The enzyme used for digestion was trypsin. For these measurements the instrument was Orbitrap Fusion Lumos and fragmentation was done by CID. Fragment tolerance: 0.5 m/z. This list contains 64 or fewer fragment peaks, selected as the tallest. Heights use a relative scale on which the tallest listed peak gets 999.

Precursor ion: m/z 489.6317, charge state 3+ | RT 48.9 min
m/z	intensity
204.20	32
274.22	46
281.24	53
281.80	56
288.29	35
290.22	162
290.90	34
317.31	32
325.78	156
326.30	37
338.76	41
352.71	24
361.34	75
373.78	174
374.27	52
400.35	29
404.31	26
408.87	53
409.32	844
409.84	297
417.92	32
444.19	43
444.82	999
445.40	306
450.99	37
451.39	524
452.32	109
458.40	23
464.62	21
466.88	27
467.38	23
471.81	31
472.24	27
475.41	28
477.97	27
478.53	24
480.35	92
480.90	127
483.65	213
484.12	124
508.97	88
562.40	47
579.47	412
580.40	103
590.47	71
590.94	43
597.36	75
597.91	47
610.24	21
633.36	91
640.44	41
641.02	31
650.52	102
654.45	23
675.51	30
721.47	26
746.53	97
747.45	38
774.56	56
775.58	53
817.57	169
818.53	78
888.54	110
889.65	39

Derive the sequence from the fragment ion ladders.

The neutral mass is 1465.873 Da for the 3+ precursor at m/z 489.6317.

y series (read from the C-terminus; start 19.018, water plus a proton):
y1 451.39: +432.37 = K(+304.21)
y2 579.47: +128.08 = Q
y3 650.52: +71.05 = A
y4 721.47: +70.95 = A
Step from the final y ion to the whole peptide (MH+): 745.41 = a gap (residues unknown)

The b ladder begins at 1.007 (a proton) and is read from the N-terminus:
b? 633.36: +632.35 = a gap (residues unknown)
b? 746.53: +113.17 = L/I
b? 817.57: +71.04 = A
b? 888.54: +70.97 = A
MH+ - H2O - last b ion: 560.33 = a gap consistent with K(+304.21) + Q

So far the sequence reads <gap 632.35>LAAQK(tmtpro), with masses in place of the unread parts. Each L may be isoleucine.

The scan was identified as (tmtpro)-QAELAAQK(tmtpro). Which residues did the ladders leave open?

(tmtpro)-QAE accounts for the 632.35 gap (calc. 632.345).
Peptide mass: 1465.875 Da (calculated).

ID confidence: very high, 99%
What each peak is:
451.39 → y1
579.47 → y2
290.22 → y2^2
650.52 → y3
325.78 → y3^2
721.47 → y4
361.34 → y4^2
417.92 → y5^2
633.36 → b3
746.53 → b4
373.78 → b4^2
817.57 → b5
409.32 → b5^2
888.54 → b6
444.82 → b6^2
562.40 → y2-NH3
508.97 → b7^2 or y7-H2O^2
483.65 → precursor-H2O^3
452.32 → y1 M+1
580.40 → y2 M+1
747.45 → b4 M+1
818.53 → b5 M+1
889.65 → b6 M+1